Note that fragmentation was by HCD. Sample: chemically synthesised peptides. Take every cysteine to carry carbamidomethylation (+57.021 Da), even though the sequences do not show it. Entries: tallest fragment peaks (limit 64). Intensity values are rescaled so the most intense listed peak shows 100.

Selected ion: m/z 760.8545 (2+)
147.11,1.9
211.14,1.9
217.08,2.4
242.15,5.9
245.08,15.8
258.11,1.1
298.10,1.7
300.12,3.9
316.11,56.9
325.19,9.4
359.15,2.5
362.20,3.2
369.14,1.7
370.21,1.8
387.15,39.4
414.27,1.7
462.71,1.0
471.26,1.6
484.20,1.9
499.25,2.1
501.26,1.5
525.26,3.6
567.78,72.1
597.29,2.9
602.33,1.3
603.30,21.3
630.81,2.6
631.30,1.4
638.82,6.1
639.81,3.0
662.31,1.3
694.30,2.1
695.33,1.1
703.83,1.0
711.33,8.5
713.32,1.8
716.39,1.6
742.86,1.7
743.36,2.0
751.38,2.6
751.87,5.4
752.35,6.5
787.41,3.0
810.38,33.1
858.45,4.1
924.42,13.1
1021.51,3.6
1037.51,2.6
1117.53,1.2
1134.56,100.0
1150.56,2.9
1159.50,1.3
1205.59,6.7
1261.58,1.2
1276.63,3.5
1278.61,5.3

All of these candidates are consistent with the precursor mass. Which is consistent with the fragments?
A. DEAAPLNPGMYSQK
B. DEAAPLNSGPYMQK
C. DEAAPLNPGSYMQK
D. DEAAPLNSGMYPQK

The answer is A.

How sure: 0.99
Fragment annotation: 147.11 (y1), 362.20 (y3), 525.26 (y4), 713.32 (y6), 810.38 (y7), 924.42 (y8), 462.71 (y8 2+), 1037.51 (y9), 1134.56 (y10), 567.78 (y10 2+), 1205.59 (y11), 603.30 (y11 2+), 1276.63 (y12), 638.82 (y12 2+), 245.08 (b2), 316.11 (b3), 387.15 (b4), 484.20 (b5), 597.29 (b6), 711.33 (b7), 1159.50 (b11), 1117.53 (y10-NH3), 298.10 (b3-H2O), 369.14 (b4-H2O), 694.30 (b7-NH3), 217.08 (a2), 359.15 (a4), 211.14 (internal PL), 325.19 (internal PLN)
Another precursor seems to contribute: LQQEYAANGMGPLK (2+), giving 242.15 (b2), 370.21 (b3), 414.27 (y4), 499.25 (b4), 602.33 (y6), 662.31 (b5), 787.41 (y8), 858.45 (y9), 1021.51 (y10), 1150.56 (y11), 1278.61 (y12)